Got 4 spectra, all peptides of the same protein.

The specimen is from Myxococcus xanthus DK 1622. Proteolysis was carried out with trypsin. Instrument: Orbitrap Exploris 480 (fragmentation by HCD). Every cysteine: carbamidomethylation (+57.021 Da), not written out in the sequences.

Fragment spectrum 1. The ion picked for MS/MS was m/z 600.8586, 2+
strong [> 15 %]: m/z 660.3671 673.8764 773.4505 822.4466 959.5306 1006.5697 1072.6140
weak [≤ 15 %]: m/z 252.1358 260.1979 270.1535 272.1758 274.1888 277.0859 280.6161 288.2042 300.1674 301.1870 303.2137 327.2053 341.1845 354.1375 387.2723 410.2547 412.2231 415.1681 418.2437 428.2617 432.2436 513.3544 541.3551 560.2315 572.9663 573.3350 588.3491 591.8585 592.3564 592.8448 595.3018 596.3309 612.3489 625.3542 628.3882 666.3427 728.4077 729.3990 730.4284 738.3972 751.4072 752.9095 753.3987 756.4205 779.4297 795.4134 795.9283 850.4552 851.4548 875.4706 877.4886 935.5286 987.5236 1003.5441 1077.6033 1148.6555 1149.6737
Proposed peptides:
1. KLWLSGELVR | 0.99
Annotation:
- 274.1888: y2
- 387.2723: y3
- 410.2547: b3-H2O
- 428.2617: b3
- 513.3544: a4
- 541.3551: b4
- 573.3350: y5
- 591.8585: prec-H2O++
- 628.3882: b5
- 660.3671: y6
- 756.4205: y7-NH3
- 773.4505: y7
- 959.5306: y8
- 1072.6140: y9
Likely also present: RIVNEPTAAALAYGLDK [z=3] - y4 432.2436, b5 612.3489, y6 666.3427, y7 779.4297

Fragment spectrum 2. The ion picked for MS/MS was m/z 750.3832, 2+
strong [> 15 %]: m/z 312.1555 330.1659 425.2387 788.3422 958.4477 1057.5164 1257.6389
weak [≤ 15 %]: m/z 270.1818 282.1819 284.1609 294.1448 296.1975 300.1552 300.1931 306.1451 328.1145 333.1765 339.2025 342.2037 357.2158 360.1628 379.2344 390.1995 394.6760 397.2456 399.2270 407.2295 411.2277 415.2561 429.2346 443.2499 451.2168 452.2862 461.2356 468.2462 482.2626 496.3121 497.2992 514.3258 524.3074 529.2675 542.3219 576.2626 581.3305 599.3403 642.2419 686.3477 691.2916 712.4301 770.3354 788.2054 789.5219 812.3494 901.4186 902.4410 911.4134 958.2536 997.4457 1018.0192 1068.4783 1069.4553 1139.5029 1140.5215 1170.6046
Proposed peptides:
1. ELSIVGLPDDAGGEK | 0.99
Annotation:
- 270.1818: internal-IVG
- 282.1819: internal-SIV-H2O
- 300.1931: internal-SIV
- 312.1555: b3-H2O
- 328.1145: internal-PDD
- 330.1659: b3
- 333.1765: y3
- 357.2158: internal-SIVG
- 390.1995: y4
- 394.6760: y8++
- 415.2561: a4
- 425.2387: b4-H2O
- 443.2499: b4
- 451.2168: y9++
- 461.2356: y5
- 514.3258: a5
- 524.3074: b5-H2O
- 529.2675: y11++
- 542.3219: b5
- 576.2626: y6
- 581.3305: b6-H2O
- 599.3403: b6
- 691.2916: y7
- 712.4301: b7
- 770.3354: y8-H2O
- 788.3422: y8
- 901.4186: y9
- 958.4477: y10
- 1057.5164: y11
- 1170.6046: y12
- 1257.6389: y13

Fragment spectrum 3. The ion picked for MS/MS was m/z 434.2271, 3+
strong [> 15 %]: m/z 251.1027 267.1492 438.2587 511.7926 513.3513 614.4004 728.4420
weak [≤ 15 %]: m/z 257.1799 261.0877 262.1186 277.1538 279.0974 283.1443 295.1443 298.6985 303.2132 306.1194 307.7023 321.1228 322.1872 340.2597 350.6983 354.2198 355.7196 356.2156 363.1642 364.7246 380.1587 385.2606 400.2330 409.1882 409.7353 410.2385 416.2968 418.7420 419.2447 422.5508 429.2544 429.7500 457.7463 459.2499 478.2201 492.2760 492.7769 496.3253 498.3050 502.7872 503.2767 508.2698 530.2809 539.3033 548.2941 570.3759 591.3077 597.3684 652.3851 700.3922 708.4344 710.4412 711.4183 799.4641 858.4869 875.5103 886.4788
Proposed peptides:
1. DYFFNTPLKR | 0.99
Annotation:
- 251.1027: a2
- 257.1799: y4++
- 261.0877: b2-H2O
- 262.1186: internal-FN
- 267.1492: internal-FF-CO
- 279.0974: b2
- 295.1443: internal-FF
- 298.6985: y5-H2O++
- 303.2132: y2
- 307.7023: y5++
- 355.7196: y6-H2O++
- 363.1642: internal-FNT
- 364.7246: y6++
- 409.1882: internal-FFN
- 416.2968: y3
- 429.2544: y7-H2O++
- 429.7500: y7-NH3++
- 438.2587: y7++
- 496.3253: y4-NH3
- 502.7872: y8-H2O++
- 503.2767: y8-NH3++
- 511.7926: y8++
- 513.3513: y4
- 597.3684: y5-NH3
- 614.4004: y5
- 711.4183: y6-NH3
- 728.4420: y6
- 858.4869: y7-NH3
- 875.5103: y7

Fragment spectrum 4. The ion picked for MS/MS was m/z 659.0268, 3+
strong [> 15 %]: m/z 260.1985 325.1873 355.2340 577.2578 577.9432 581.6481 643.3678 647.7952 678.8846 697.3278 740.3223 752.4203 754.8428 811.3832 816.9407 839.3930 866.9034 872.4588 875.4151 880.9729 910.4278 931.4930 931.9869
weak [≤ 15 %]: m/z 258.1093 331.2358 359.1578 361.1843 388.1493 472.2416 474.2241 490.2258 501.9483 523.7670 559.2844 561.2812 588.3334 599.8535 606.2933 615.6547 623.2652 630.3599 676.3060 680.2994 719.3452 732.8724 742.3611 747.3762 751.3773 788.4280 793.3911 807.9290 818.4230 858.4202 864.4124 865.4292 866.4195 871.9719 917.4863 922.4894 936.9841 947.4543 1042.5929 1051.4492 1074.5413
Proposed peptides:
1. ITQEFASRPPFIEQALK | 0.99
Annotation:
- 260.1985: y2
- 325.1873: b3-H2O
- 331.2358: y3
- 359.1578: internal-TQE
- 472.2416: b4
- 588.3334: y5
- 599.8535: y10++
- 643.3678: y11++
- 678.8846: y12++
- 752.4203: y13++
- 807.9290: y14-H2O++
- 816.9407: y14++
- 871.9719: y15-H2O++
- 872.4588: y15-NH3++
- 880.9729: y15++
- 922.4894: y16-H2O++
- 931.4930: y16++
- 931.9869: y16++ 13C
- 1042.5929: y9
Likely also present: LLQLDVSRPYDDEWAR [z=3] - b3 355.2340, y4 561.2812, y5 676.3060, y8 1051.4492

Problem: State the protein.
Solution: Long-chain-fatty-acid CoA ligase (MXAN_1528, Q1DC43).

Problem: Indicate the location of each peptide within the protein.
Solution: KLWLSGELVR (255-264), ITQEFASRPPFIEQALK (823-839), ELSIVGLPDDAGGEK (1022-1036), DYFFNTPLKR (1298-1307).

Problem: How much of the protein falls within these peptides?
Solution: 52 of 1470 residues, which is 4%.